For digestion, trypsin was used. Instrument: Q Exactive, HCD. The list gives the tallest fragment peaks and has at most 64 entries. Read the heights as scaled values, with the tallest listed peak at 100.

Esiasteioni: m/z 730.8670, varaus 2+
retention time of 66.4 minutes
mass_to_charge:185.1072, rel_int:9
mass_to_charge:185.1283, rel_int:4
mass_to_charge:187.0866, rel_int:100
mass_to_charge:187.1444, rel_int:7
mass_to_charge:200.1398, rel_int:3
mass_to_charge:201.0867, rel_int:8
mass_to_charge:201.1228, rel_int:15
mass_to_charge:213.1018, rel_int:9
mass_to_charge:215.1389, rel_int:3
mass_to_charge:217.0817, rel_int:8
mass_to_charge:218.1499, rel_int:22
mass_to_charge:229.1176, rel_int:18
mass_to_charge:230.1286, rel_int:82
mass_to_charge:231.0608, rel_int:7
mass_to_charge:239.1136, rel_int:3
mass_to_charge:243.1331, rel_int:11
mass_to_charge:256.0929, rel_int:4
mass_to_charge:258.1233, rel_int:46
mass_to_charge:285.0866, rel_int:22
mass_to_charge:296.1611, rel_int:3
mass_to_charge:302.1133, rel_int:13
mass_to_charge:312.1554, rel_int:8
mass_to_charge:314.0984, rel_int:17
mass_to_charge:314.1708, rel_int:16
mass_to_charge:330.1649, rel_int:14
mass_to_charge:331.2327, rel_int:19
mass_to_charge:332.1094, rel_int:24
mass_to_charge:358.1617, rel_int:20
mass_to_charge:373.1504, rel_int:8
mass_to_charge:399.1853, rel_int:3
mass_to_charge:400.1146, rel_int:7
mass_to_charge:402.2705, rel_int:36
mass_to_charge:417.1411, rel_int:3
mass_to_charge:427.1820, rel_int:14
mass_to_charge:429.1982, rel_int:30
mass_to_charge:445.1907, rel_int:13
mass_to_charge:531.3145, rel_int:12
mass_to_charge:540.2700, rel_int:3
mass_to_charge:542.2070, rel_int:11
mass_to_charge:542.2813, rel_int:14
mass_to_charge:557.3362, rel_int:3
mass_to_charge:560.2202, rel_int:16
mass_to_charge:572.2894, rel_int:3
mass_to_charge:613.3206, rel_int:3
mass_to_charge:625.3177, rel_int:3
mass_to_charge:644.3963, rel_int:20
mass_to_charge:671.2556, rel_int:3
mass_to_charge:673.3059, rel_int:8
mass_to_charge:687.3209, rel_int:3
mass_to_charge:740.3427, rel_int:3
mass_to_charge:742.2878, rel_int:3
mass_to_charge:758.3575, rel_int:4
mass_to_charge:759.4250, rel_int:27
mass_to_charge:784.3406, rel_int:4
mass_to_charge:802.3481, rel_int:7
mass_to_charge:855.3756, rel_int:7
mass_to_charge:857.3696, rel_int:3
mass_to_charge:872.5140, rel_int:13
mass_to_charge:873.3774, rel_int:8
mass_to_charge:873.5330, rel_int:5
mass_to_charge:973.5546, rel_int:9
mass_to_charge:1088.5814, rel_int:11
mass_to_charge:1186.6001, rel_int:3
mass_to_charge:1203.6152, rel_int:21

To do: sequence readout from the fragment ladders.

The precursor has m/z 730.8670 and charge 2+, which gives a neutral mass of 1459.719 Da.

y series | from C-terminus | start H2O + H+ (19.018):
y2 218.1499: +199.1321 = a gap that may be A + K (this step gives no order)
y3 331.2327: +113.0828 = L/I
y4 402.2705: +71.0378 = A
y5 531.3145: +129.0440 = E
y6 644.3963: +113.0818 = L/I
y7 759.4250: +115.0287 = D
y8 872.5140: +113.0890 = L/I
y9 973.5546: +101.0406 = T
y10 1088.5814: +115.0268 = D
y11 1203.6152: +115.0338 = D
Gap from the last y ion to MH+: 257.11 = a gap that may be A + W, or E + Q (this step gives no order)

b series, N-terminal end first, starting from the mass of a proton (1.007):
b2 258.1233: +257.1160 = a gap that may be A + W, or E + Q (this step gives no order)
b3 373.1504: +115.0271 = D

What the steps support is [gap 257.1160]DDTLDLEAL[gap 199.1321]; they leave the rest open. I and L are not distinguished.

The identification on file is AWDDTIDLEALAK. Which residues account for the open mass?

AW accounts for the 257.1160 gap (calc. 257.116).
AK accounts for the 199.1321 gap (calc. 199.132).
Whole peptide: calculated 1459.719 Da, measured 1459.719.

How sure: almost certain
Interpreted peaks: 218.1499 = y2; 331.2327 = y3; 402.2705 = y4; 531.3145 = y5; 644.3963 = y6; 759.4250 = y7; 872.5140 = y8; 973.5546 = y9; 1088.5814 = y10; 1203.6152 = y11; 258.1233 = b2; 373.1504 = b3; 200.1398 = y2-H2O; 201.1228 = y2-NH3; 230.1286 = a2; 296.1611 = internal-LEA-H2O; 312.1554 = internal-DTI-H2O; 314.0984 = internal-DDT-H2O; 314.1708 = internal-LEA; 330.1649 = internal-DTI; 332.1094 = internal-DDT; 358.1617 = internal-DLE; 417.1411 = internal-WDD; 429.1982 = internal-DLEA; 445.1907 = internal-DDTI